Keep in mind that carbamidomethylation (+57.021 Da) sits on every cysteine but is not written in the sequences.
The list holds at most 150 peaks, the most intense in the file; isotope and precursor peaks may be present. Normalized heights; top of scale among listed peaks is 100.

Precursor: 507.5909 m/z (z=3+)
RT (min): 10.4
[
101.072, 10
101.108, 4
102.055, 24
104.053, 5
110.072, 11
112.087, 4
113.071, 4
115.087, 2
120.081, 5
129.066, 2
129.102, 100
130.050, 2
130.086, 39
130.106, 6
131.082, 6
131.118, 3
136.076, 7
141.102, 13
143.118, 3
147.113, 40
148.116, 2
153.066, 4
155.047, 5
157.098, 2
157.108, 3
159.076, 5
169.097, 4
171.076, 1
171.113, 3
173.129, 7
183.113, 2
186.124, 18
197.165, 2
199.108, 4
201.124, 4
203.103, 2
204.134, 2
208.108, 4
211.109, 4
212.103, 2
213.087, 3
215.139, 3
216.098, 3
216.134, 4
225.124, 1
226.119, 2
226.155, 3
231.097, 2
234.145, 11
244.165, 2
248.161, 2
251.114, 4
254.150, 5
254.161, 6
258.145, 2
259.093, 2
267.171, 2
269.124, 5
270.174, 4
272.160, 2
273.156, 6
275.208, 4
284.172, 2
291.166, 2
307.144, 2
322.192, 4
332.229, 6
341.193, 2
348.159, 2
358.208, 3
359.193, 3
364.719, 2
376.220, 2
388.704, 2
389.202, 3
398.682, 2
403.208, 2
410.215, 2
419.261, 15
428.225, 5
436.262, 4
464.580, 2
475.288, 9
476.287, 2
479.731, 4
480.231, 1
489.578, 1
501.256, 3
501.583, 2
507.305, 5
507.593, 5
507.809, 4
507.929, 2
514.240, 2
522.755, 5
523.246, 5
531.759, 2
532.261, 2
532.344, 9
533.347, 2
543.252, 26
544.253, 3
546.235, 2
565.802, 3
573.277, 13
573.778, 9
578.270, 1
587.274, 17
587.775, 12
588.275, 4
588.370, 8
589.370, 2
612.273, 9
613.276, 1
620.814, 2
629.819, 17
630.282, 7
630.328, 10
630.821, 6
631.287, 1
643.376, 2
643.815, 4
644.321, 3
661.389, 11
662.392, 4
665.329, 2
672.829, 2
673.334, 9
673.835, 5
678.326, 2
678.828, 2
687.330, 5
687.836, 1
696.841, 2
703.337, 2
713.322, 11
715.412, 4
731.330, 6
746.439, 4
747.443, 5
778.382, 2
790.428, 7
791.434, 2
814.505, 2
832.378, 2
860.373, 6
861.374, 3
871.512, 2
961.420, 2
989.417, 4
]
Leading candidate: RPSSDSTEELSGKK - 0.99
Modified residues: none
Formula: C61H105N19O26
Share of listed intensity explained: 47%
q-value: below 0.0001
From protein: MICAL-like protein 2 (Micall2, Q3TN34)
Protein's organism: Mus musculus
Measured neutral mass: 1519.751 Da
Residues whose order the peaks leave open: R1-P2
Matched peaks: imm. K (101.108) | imm. E (102.055) | imm. R-NH3 (112.087) | y1-H2O (129.102) | y1-NH3 (130.086) | y1-H2O iso1 (130.106) | y1 (147.113) | y1 iso1 (148.116) | b2 (254.161) | internal LSG (258.145) | internal SGK (273.156) | y2 (275.208) | y6-H2O²⁺ (322.192) | y3 (332.229) | b3 (341.193) | b4-H2O (410.215) | y4 (419.261) | b4 (428.225) | parent-H2O³⁺ (501.583) | parent³⁺ (507.593) | parent³⁺ iso1 (507.929) | y5 (532.344) | y5 iso1 (533.347) | b5 (543.252) | b5 iso1 (544.253) | b6-H2O (612.273) | b6-H2O iso1 (613.276) | b6 (630.282) | b6 iso1 (631.287) | y6-H2O (643.376) | y6 (661.389) | y6 iso1 (662.392) | a7 (703.337) | b7-H2O (713.322) | b7 (731.330) | y7 (790.428) | y7 iso1 (791.434) | a8 (832.378) | b8 (860.373) | b8 iso1 (861.374) | a9 (961.420) | b9 (989.417)

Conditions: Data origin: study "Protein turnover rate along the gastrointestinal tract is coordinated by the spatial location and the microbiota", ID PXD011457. Sample: Mus musculus. Sample conditions: fraction: SAX fraction pH 11. Proteins were cut into peptides with trypsin. Method used for fragmentation: HCD.